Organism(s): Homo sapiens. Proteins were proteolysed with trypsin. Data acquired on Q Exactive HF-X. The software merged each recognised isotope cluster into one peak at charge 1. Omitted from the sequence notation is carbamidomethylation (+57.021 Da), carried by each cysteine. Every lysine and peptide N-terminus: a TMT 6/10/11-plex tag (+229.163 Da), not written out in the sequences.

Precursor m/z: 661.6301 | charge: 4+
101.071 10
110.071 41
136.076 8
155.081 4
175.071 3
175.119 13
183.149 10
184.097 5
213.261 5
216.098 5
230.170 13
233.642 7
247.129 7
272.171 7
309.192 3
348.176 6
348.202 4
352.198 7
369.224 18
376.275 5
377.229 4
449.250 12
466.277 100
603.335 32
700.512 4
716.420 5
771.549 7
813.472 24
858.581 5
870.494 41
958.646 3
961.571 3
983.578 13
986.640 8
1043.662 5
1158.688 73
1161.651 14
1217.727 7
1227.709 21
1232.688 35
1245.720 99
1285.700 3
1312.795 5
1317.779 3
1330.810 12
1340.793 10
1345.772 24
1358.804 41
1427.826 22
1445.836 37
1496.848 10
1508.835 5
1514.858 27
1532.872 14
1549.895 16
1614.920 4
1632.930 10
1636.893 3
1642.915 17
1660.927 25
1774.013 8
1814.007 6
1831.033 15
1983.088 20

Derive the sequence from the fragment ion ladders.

Precursor at m/z 661.6301 and 4+, hence neutral mass 2642.491 Da.

y fragments, read from the C-terminus, starting with one water and one proton (19.018):
y1 175.119: +156.101 = R
y2 272.171: +97.052 = P
y3 369.224: +97.053 = P
y4 466.277: +97.053 = P
y5 603.335: +137.058 = H
y6 716.420: +113.085 = L/I
y7 813.472: +97.052 = P
y8 870.494: +57.022 = G
y9 983.578: +113.084 = L/I
y? 1285.700: +302.122 = an open gap
Beyond the last y ion, up to the whole peptide (MH+): 1357.80 = an open gap

b series from the N-terminal end, starting value H+ (1.007):
b2 700.512: +699.505 = possibly K(+229.16) + L/I, after taking off the terminal +229.16 (order not shown)
b3 771.549: +71.037 = A
b4 858.581: +87.032 = S
b5 986.640: +128.059 = Q
b6 1043.662: +57.022 = G
b7 1158.688: +115.026 = D
b8 1245.720: +87.032 = S
b9 1358.804: +113.084 = L/I
b10 1445.836: +87.032 = S
b11 1532.872: +87.036 = S
b12 1660.927: +128.055 = Q
b13 1774.013: +113.086 = L/I
b14 1831.033: +57.020 = G

These steps get as far as <699.505>ASQGDSLSSQLGPLHPPPR, leaving the gaps open. Read L as L or I.

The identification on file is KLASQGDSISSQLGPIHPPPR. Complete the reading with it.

The gap of 699.505 is (+229.16)-K(+229.16)L, calculated 699.505.
Whole peptide: calculated 2642.491 Da, measured 2642.491.

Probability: 0.99
Labelled peaks: 175.119 (y1); 272.171 (y2); 369.224 (y3); 466.277 (y4); 233.642 (y4 2+); 603.335 (y5); 716.420 (y6); 813.472 (y7); 870.494 (y8); 983.578 (y9); 1285.700 (y12); 700.512 (b2); 771.549 (b3); 858.581 (b4); 986.640 (b5); 1043.662 (b6); 1158.688 (b7); 1245.720 (b8); 1358.804 (b9); 1445.836 (b10); 1532.872 (b11); 1660.927 (b12); 1774.013 (b13); 1831.033 (b14); 352.198 (y3-NH3); 449.250 (y4-NH3); 1227.709 (b8-H2O); 1340.793 (b9-H2O); 1427.826 (b10-H2O); 1514.858 (b11-H2O); 1642.915 (b12-H2O); 1814.007 (b14-NH3); 958.646 (a5); 1217.727 (a8); 1330.810 (a9); 1632.930 (a12); 155.081 (int GP); 175.071 (int SS); 216.098 (int SQ); 348.202 (int PIH); 101.071 (imm. Q); 110.071 (imm. H); 230.170 (intact tag)